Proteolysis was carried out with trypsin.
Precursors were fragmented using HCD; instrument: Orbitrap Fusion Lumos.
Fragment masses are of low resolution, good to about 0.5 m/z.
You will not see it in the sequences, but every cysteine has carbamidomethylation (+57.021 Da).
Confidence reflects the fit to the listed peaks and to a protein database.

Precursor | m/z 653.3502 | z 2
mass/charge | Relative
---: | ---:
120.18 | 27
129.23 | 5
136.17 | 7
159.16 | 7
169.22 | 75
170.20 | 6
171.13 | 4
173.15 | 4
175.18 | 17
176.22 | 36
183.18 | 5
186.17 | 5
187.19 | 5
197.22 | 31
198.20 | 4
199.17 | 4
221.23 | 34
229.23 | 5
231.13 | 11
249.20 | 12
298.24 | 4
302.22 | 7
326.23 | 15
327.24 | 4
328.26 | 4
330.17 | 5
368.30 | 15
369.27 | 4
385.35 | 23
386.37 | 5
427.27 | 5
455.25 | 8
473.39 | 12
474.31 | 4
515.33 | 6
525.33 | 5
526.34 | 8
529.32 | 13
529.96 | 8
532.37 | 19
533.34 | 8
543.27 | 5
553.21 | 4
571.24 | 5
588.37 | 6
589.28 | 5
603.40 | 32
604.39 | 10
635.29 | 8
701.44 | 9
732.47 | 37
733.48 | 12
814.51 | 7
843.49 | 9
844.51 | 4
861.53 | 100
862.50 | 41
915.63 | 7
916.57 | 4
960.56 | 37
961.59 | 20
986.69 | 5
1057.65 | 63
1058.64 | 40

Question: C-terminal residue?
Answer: R = arginine.

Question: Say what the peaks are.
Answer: {"175.18": "y1", "385.35": "y3", "532.37": "y4", "603.40": "y5", "302.22": "y5 2+", "732.47": "y6", "861.53": "y7", "960.56": "y8", "1057.65": "y9", "529.32": "y9 2+", "249.20": "b2", "368.30": "y3-NH3", "515.33": "y4-NH3", "843.49": "y7-H2O", "231.13": "b2-H2O", "427.27": "b4-H2O", "221.23": "a2", "369.27": "y3-NH3 M+1", "386.37": "y3 M+1", "533.34": "y4 M+1", "604.39": "y5 M+1", "733.48": "y6 M+1", "862.50": "y7 M+1", "961.59": "y8 M+1", "1058.64": "y9 M+1"}

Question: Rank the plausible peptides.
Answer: FTPVEEAFPLR 0.99

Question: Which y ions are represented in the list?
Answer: y1, y3, y4, y5, y6, y7, y8 and y9.

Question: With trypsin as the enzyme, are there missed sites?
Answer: It has none.